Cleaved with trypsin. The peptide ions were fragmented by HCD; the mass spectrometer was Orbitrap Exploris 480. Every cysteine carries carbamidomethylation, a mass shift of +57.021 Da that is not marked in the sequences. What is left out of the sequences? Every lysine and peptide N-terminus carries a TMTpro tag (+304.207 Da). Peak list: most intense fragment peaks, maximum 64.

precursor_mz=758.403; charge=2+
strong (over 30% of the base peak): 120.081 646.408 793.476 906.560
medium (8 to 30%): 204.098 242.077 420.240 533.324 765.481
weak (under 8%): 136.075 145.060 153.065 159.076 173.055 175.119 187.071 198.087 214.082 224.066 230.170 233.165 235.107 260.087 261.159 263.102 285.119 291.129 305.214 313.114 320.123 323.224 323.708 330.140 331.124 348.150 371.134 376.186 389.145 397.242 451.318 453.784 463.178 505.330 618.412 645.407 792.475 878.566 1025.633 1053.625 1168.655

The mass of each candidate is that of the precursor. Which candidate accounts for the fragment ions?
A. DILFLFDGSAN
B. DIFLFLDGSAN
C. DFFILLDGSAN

Pick A, DILFLFDGSAN. Matched ions (b and y): 11 for A, 9 for B and 7 for C.

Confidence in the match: 99%
Annotation:
* 120.081 = immonium F
* 145.060 = internal-GS
* 159.076 = internal-SA
* 173.055 = internal-DG
* 187.071 = y2-17
* 204.098 = y2
* 233.165 = internal-LF-28
* 235.107 = internal-FD-28
* 242.077 = internal-DGS-18
* 260.087 = internal-DGS
* 261.159 = internal-LF
* 263.102 = internal-FD
* 291.129 = y3
* 305.214 = intact tag
* 320.123 = internal-FDG
* 330.140 = y4-18
* 331.124 = y4-17
* 348.150 = y4
* 376.186 = internal-LFD
* 420.240 = b1
* 463.178 = y5
* 505.330 = a2
* 533.324 = b2
* 618.412 = a3
* 646.408 = b3
* 765.481 = a4
* 793.476 = b4
* 878.566 = a5
* 906.560 = b5
* 1025.633 = a6
* 1053.625 = b6
* 1168.655 = b7